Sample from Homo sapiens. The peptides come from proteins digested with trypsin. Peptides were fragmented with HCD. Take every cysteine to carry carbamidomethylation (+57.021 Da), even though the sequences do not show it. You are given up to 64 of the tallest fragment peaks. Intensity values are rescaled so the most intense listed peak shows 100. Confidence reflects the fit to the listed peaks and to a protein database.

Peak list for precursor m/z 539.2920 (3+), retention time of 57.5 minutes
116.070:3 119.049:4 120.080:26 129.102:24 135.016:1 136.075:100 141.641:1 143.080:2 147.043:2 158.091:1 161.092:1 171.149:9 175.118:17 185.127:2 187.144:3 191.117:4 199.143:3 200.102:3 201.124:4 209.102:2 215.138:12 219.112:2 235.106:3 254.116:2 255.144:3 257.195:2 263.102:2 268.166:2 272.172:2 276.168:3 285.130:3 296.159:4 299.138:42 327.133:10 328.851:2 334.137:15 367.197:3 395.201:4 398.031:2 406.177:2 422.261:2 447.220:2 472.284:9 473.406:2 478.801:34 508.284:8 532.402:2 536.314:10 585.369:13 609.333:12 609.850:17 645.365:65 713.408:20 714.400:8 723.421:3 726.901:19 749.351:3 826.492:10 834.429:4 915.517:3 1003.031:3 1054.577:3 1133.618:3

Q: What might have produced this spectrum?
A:
1. YYAFDLIAQRVTR, probability 99%

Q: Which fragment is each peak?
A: {"y(1)": 175.118, "y(2)": 276.168, "y(7)^2+": 422.261, "y(8)^2+": 478.801, "y(9)^2+": 536.314, "y(10)^2+": 609.850, "y(11)^2+": 645.365, "y(12)^2+": 726.901, "b(2)": 327.133, "y(1)-NH3": 158.091, "y(6)-NH3": 713.408, "y(7)-NH3": 826.492, "a(2)": 299.138, "IA internal": 185.127, "AF-CO internal": 191.117, "AQ internal": 200.102, "VT internal": 201.124, "AF internal": 219.112, "YA internal": 235.106, "FD internal": 263.102, "AFD internal": 334.137, "AFDL internal": 447.220, "immonium F": 120.080, "immonium Y": 136.075}

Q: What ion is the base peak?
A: What appears at m/z 136.075 is immonium Y, namely the immonium ion of tyrosine.

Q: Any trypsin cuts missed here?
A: The number of missed sites is 1: after R10.

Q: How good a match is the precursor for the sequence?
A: That is an error of +1.4 ppm, since the calculated m/z is 539.2912.